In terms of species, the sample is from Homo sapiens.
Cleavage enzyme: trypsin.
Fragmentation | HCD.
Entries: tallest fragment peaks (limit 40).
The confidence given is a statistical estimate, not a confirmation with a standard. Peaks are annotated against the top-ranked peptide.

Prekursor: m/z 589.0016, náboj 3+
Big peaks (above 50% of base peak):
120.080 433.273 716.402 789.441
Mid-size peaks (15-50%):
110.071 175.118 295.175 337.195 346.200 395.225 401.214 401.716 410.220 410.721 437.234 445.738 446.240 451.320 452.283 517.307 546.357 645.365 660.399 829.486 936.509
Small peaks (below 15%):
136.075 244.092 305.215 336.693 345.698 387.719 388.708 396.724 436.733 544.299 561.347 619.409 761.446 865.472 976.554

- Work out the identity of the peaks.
  175.118	y1
517.307	y4
645.365	y5
716.402	y6
829.486	y7
976.554	y8
433.273	b1
546.357	b2
660.399	b3
789.441	b4
936.509	b5
544.299	y9-H2O²⁺
761.446	a4
244.092	int. NE
120.080	F immonium
305.215	intact tag

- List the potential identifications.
  [+304.2071]-QLNEFLAQTLQR, probability 0.99

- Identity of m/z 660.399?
  The peak at m/z 660.399 comes from b3, that is, the first 3 residues (QLN), charge 1+.

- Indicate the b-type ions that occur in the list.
  b1, b2, b3, b4 and b5.

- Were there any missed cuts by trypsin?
  No site was missed.